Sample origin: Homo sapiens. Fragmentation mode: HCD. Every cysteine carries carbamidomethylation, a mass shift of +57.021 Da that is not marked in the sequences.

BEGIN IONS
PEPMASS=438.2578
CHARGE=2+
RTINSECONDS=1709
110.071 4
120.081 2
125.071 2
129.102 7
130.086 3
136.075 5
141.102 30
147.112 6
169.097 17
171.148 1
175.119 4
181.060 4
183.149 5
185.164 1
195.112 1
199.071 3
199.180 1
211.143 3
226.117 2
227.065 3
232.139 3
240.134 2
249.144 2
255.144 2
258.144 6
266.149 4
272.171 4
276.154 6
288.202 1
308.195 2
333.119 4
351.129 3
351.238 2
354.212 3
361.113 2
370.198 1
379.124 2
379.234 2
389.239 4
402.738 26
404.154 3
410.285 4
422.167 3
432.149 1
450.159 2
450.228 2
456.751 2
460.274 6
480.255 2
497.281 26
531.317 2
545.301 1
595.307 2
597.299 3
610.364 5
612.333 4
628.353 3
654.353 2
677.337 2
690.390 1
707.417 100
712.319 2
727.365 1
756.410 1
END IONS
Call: APPLPQPR
Match confidence: confident, 99%
Modified residues: none; Formula: C40H66N12O10; Calculated monoisotopic mass: 874.5025 Da; Precursor mass error: -1.6 ppm; Matched intensity: 66%; Cleavages seen: 6 of 7; Source protein: ATP-dependent RNA helicase homolog DQX1 (DQX1, Q8TE96); Position in protein: 397-404
Peaks accounted for: 141.10: a2; 169.10: b2; 175.12: y1; 183.15: int. PL-28; 195.11: int. PP; 211.14: int. PL; 226.12: int. PQ; 249.14: y4^2+; 255.14: y2-17; 266.15: b3; 272.17: y2; 308.20: int. PPL; 351.24: a4; 354.21: y6^2+; 379.23: b4; 402.74: y7^2+; 480.26: y4-17; 497.28: y4; 610.36: y5; 690.39: y6-17; 707.42: y6